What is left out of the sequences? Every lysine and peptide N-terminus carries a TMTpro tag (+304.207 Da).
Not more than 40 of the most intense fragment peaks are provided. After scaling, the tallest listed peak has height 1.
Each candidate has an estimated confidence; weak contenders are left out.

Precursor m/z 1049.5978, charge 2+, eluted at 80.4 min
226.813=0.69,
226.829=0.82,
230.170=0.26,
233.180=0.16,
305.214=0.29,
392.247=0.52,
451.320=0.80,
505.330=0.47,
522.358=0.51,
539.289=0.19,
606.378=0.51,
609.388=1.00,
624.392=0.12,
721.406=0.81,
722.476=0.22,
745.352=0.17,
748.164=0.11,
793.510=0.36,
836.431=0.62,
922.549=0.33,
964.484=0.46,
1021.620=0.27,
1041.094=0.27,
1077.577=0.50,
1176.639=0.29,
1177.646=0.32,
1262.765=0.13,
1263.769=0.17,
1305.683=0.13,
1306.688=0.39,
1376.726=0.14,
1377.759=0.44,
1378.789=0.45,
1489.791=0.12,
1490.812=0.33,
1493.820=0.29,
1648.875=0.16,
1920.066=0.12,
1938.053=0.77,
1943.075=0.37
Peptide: SLTN[+0.9840]DQIVEALSAK - 99%
Chemical formula: C79[13C]14H158N18[15N]4O31
Calculated monoisotopic mass: 2097.1814 Da
Error: -0.2 ppm
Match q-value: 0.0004
Protein match: Large ribosomal subunit protein bL12 (rplL, Q6MJ06)
Protein positions: 2-15
Taxon: Bdellovibrio bacteriovorus
Residues the ladder does not order: none
What each peak is: 609.388 -> y3, 721.406 -> b4, 451.320 -> y1, 836.431 -> b5, 392.247 -> b1, 522.358 -> y2, 606.378 -> b3, 1077.577 -> b7, 505.330 -> b2, 964.484 -> b6, 793.510 -> y5, 922.549 -> y6, 1177.646 -> b8 13C, 305.214 -> whole tag, 1176.639 -> b8, 1021.620 -> y7, 1041.094 -> precursor-NH3++, 722.476 -> y4, 1263.769 -> y9 13C, 1376.726 -> b10, 1262.765 -> y9, 1305.683 -> b9, 1489.791 -> b11

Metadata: Enzymatic digestion was performed using trypsin. Which instrument? Orbitrap Fusion Lumos.